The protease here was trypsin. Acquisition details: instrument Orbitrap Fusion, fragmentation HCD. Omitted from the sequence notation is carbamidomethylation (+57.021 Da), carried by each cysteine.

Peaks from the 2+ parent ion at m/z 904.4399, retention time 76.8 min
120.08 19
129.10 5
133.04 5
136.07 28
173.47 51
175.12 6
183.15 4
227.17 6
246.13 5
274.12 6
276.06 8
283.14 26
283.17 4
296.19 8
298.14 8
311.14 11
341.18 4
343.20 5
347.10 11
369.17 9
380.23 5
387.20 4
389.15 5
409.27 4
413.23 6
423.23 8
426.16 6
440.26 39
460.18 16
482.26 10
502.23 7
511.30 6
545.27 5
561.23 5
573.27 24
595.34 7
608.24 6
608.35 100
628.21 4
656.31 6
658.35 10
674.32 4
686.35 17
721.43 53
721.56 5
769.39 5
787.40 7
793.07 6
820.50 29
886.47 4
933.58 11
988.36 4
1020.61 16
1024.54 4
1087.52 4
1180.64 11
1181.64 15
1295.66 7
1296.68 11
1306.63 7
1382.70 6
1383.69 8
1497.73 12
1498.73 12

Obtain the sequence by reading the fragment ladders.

The precursor, m/z 904.4399 with charge state 2+, has neutral mass 1806.865 Da.

y ladder (C-terminus first), start = water + proton (19.018):
y1 175.12: +156.10 = R
y3 343.20: +168.08 = a gap that fits A + P (order open)
y4 440.26: +97.06 = P
y5 511.30: +71.04 = A
y6 608.35: +97.05 = P
y7 721.43: +113.08 = L/I
y8 820.50: +99.07 = V
y9 933.58: +113.08 = L/I
y10 1020.61: +87.03 = S
y11 1180.64: +160.03 = C(+57.02)
y12 1295.66: +115.02 = D
y13 1382.70: +87.04 = S
y14 1497.73: +115.03 = D
MH+ exceeds the last y ion by 310.14, corresponding to a gap that fits F + Y (order open)

The b series goes from the N-terminus, and its starting value is a proton (1.007):
b2 311.14: +310.13 = a gap that fits F + Y (order open)
b3 426.16: +115.02 = D
b? 988.36: +562.20 = an unassigned stretch

Reading, N- to C-terminus: (310.13 Da)DSDCSLVLPAP(168.08 Da)R (unresolved stretches are given as masses). Each L may be isoleucine.

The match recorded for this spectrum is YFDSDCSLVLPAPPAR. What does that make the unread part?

YF accounts for the 310.13 gap (calc. 310.132).
PA accounts for the 168.08 gap (calc. 168.090).
The whole peptide comes to 1806.861 Da, against 1806.865 measured.

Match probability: 99%
Peak labels: 175.12 -> y1, 343.20 -> y3, 440.26 -> y4, 511.30 -> y5, 608.35 -> y6, 721.43 -> y7, 820.50 -> y8, 933.58 -> y9, 1020.61 -> y10, 1180.64 -> y11, 1295.66 -> y12, 1382.70 -> y13, 1497.73 -> y14, 311.14 -> b2, 426.16 -> b3, 988.36 -> b8, 423.23 -> y4-NH3, 283.14 -> a2, 276.06 -> internal-DC, 120.08 -> imm. F, 133.04 -> imm. C(cam), 136.07 -> imm. Y, 1181.64 -> y11 isotope, 1383.69 -> y13 isotope, 1498.73 -> y14 isotope